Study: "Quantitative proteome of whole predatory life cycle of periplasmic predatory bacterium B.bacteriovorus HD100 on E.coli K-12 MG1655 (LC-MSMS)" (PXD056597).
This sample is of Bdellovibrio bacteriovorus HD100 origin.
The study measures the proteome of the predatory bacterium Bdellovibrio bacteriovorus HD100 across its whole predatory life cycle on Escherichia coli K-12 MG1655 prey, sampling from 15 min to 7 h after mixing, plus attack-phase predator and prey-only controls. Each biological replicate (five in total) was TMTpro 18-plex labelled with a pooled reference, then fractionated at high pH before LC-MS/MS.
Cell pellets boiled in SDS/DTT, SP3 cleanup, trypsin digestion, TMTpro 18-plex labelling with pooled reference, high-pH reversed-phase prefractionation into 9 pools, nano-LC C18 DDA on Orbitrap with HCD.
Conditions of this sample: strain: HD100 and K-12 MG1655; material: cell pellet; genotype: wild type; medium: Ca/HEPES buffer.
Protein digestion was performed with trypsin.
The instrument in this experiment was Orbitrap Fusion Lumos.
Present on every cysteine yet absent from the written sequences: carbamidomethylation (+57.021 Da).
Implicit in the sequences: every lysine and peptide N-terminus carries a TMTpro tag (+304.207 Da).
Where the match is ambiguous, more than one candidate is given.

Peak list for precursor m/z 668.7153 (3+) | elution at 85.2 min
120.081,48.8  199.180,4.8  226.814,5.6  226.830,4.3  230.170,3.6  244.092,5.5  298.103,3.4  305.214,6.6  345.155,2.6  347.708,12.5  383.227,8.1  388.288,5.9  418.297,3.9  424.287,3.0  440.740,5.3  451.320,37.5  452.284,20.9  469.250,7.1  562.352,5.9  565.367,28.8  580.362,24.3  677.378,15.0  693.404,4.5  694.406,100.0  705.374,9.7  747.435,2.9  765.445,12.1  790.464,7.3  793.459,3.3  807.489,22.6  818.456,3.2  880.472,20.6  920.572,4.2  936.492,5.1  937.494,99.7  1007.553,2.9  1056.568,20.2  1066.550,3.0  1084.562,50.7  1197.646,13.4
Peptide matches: {"FIEADGFLINEK": 0.99}
PTMs: only the fixed ones
Molecular formula: C81[13C]14H148N16[15N]4O26
Calculated mass: 2003.1225 Da
Precursor mass error: +0.8 ppm
Explained intensity: 87%
Bond coverage: 11 of 11
Protein's organism: Bdellovibrio bacteriovorus
Measured neutral mass: 2003.124 Da
Peak labels:
694.406 → b3+
937.494 → b6+
1084.562 → b7+
120.081 → immonium F
451.320 → y1+
565.367 → b2+
580.362 → y2+
807.489 → y4+
452.284 → b1+
880.472 → b5+
1056.568 → a7+
677.378 → y3-NH3+
1197.646 → b8+
347.708 → y3++
765.445 → b4+
790.464 → y4-NH3+
305.214 → intact tag
562.352 → y2-H2O+
244.092 → internal NE
920.572 → y5+
1066.550 → b7-H2O+
424.287 → a1+
747.435 → b4-H2O+